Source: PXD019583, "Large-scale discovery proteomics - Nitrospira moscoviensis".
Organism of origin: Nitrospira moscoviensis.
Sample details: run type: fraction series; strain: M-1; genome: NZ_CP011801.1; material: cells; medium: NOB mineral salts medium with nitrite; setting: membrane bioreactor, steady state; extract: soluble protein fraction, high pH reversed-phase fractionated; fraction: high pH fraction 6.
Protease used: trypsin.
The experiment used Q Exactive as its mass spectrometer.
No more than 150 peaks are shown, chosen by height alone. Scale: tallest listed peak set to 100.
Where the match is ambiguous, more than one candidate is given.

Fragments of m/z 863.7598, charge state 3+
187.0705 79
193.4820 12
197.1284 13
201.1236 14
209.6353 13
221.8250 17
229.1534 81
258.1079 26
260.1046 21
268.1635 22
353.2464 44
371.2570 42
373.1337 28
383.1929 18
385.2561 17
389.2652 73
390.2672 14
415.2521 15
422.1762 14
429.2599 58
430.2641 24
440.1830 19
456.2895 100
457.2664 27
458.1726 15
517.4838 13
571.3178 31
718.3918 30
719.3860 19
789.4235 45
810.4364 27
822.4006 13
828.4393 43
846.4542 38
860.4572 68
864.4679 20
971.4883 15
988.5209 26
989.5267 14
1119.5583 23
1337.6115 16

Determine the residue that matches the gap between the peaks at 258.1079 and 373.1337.
The separation is 115.0258, consistent with aspartate (D) at residue mass 115.0269.

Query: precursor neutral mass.
2588.258 Da, found by subtracting 1.00728 from the m/z and multiplying the difference by 3.

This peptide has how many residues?
The peptide has 25 residues.

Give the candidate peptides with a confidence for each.
DAADPVATVTTIVSEMQAAFDARPI - 99%

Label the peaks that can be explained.
229.1534 = y2 +PI; 385.2561 = y3 +R; 456.2895 = y4 +A; 571.3178 = y5 +D; 718.3918 = y6 +F; 789.4235 = y7 +A; 860.4572 = y8 +A; 988.5209 = y9 +Q; 1119.5583 = y10 +M; 187.0705 = b2 +DA; 258.1079 = b3 +A; 373.1337 = b4 +D; 971.4883 = y9-NH3; 822.4006 = b9-H2O; 197.1284 = int(PV); 201.1236 = int(TV); 260.1046 = int(MQ); 268.1635 = int(PVA); 383.1929 = int(ADPV); 415.2521 = int(VTTI); 989.5267 = y9 isotope